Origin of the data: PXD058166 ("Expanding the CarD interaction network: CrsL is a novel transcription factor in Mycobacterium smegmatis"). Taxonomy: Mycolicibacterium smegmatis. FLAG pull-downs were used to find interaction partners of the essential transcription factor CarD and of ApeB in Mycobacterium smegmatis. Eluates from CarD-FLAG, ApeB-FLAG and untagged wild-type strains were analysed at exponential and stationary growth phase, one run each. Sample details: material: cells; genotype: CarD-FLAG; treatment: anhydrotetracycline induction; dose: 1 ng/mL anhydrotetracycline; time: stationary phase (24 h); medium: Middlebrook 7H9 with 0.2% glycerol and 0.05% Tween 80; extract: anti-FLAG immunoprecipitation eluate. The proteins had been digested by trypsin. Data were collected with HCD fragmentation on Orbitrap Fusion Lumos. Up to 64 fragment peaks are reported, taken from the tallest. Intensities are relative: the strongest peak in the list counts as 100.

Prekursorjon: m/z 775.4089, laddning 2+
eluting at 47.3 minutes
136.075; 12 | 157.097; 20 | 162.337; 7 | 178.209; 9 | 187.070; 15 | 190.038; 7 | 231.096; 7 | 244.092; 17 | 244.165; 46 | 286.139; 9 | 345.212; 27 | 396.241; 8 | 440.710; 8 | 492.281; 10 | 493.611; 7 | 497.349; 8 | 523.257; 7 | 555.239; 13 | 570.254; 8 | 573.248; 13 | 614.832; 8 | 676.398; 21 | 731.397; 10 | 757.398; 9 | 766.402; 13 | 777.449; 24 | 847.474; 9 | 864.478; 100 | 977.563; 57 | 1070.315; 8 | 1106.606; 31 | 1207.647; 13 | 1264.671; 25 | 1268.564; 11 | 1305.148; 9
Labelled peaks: 244.165 y_2; 345.212 y_3; 492.281 y_4; 676.398 y_6; 777.449 y_7; 864.478 y_8; 977.563 y_9; 1106.606 y_10; 1207.647 y_11; 1264.671 y_12; 157.097 b_2; 286.139 b_3; 573.248 b_6; 555.239 b_6-H2O; 766.402 precursor-H2O²⁺; 187.070 internal GE; 231.096 internal TE; 244.092 internal GEG
First choice: VGEGTEISTALFTPK
Assignment confidence: 99%
PTMs: none
Monoisotopic mass: 1548.8035 Da
Precursor error: -0.2 ppm
Bonds covered: 11 of 14
Neutral mass: 1548.803 Da
Order not shown by the fragments: V1-G2, A10-L11, P14-K15